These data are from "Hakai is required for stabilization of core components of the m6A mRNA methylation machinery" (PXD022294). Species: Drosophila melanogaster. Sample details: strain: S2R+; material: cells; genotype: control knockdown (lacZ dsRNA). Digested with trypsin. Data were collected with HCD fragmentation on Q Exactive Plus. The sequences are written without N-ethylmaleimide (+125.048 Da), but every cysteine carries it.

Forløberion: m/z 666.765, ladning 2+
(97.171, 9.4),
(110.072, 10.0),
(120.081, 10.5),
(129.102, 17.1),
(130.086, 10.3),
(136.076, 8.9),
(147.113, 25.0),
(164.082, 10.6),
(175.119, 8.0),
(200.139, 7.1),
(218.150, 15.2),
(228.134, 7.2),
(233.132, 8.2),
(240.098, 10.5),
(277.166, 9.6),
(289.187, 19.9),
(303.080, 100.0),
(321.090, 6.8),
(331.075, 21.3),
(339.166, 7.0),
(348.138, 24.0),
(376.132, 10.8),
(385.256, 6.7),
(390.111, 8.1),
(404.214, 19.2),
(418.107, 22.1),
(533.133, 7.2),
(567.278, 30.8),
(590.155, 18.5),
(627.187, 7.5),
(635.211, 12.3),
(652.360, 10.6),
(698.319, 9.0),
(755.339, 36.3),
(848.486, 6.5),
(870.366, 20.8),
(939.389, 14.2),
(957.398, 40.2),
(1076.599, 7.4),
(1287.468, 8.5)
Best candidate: CFSDGMYDAAK - very strong
Chemical formula: C57H81N13O20S2
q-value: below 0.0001
Protein match: Clathrin heavy chain (Chc, P29742)
Residues: 1206-1216
Protein's organism: Drosophila melanogaster
Order taken from the database: C1-F2
Fragment annotation: imm. F (120.081), y1-H2O (129.102), y1-NH3 (130.086), imm. Y (136.076), y1 (147.113), y2-H2O (200.139), y2 (218.150), y3 (289.187), a2 (348.138), b2 (376.132), y4 (404.214), y5 (567.278), b5 (635.211), y6 (698.319), y7 (755.339), y8 (870.366), y9-H2O (939.389), y9 (957.398)